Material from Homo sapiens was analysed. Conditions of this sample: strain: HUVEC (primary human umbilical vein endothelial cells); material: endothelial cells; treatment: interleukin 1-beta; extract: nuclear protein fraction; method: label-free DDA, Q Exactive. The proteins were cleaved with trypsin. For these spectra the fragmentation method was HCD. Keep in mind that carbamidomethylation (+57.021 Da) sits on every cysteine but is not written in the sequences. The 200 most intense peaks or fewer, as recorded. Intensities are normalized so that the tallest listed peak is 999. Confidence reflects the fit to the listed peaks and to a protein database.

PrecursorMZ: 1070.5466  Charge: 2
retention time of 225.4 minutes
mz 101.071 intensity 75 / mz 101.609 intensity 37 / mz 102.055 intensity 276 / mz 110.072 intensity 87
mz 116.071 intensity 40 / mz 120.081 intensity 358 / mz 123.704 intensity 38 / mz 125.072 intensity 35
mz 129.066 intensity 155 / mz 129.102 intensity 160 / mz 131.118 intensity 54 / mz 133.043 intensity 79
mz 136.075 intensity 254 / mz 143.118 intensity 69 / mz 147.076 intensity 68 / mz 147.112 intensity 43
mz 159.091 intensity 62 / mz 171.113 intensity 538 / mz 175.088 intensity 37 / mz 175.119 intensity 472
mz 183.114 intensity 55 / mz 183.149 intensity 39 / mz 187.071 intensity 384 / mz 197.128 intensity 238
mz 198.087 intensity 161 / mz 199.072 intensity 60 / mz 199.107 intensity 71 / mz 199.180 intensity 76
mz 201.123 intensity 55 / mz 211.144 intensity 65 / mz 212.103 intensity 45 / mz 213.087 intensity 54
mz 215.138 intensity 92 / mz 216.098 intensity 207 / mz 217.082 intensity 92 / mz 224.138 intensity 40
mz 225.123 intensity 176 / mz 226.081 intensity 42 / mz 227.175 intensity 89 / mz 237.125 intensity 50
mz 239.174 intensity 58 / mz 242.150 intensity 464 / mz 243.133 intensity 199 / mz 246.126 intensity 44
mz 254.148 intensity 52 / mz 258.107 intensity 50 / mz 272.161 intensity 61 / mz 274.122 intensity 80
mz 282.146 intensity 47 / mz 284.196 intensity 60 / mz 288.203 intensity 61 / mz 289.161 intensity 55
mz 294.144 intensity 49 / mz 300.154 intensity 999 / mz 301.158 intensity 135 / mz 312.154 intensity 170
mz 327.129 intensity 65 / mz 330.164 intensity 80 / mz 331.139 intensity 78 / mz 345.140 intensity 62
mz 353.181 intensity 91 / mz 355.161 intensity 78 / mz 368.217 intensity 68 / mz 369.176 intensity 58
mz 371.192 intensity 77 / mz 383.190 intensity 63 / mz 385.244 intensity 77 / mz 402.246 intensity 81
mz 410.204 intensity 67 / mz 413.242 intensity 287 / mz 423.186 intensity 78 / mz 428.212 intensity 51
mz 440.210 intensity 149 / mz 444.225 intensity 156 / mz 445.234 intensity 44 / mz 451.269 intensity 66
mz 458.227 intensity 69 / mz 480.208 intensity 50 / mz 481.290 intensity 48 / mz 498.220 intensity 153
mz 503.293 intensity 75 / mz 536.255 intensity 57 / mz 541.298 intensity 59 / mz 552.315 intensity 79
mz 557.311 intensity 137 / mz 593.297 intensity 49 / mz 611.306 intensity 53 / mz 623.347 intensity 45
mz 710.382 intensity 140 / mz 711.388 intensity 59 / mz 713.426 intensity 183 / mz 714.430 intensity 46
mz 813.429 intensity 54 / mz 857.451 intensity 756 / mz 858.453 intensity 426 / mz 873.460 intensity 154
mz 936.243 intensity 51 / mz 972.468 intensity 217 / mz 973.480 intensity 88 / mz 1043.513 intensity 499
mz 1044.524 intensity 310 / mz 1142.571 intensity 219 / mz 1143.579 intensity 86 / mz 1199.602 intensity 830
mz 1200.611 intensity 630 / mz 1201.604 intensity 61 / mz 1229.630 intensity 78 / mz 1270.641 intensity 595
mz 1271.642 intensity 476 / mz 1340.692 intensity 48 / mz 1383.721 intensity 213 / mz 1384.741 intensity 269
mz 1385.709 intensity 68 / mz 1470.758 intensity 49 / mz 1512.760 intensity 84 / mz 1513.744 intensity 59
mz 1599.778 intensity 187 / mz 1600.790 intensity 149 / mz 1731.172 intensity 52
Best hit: LGELQSELAGVADFSATYLR 0.99
PTMs: none | Explained intensity: 73% | Cleavages seen: 18 of 19 | Species: Homo sapiens | Measured neutral mass: 2139.079 Da | Stretches of unproven order: L1-G2
Assignments: 101.071 is imm(Q), 102.055 is imm(E), 120.081 is imm(F), 129.066 is internal AG, 136.075 is imm(Y), 143.118 is a2, 171.113 is b2, 175.119 is y1, 187.071 is internal GE, 198.087 is internal QS-H2O, 199.072 is internal SE-H2O, 215.138 is internal EL-CO, 216.098 is internal QS, 217.082 is internal SE, 225.123 is internal EL-H2O, 242.150 is internal LQ, 243.133 is internal EL, 272.161 is a3, 282.146 is b3-H2O, 288.203 is y2, 300.154 is b3, 301.158 is b3 iso1, 312.154 is internal SEL-H2O, 327.129 is internal QSE-H2O, 330.164 is internal SEL, 345.140 is internal QSE, 353.181 is internal ELQ-H2O, 371.192 is internal ELQ, 385.244 is a4, 413.242 is b4, 423.186 is internal SATY, 428.212 is internal GELQ, 451.269 is y3, 458.227 is internal ELQS, 541.298 is b5, 552.315 is y4, 611.306 is b6-NH3, 623.347 is y5, 710.382 is y6, 711.388 is y6 iso1, 857.451 is y7, 858.453 is y7 iso1, 972.468 is y8, 973.480 is y8 iso1, 1043.513 is y9, 1044.524 is y9 iso1, 1142.571 is y10, 1143.579 is y10 iso1, 1199.602 is y11, 1200.611 is y11 iso1, 1201.604 is y11 iso2, 1270.641 is y12, 1271.642 is y12 iso1, 1383.721 is y13, 1512.760 is y14, 1599.778 is y15, 1600.790 is y15 iso1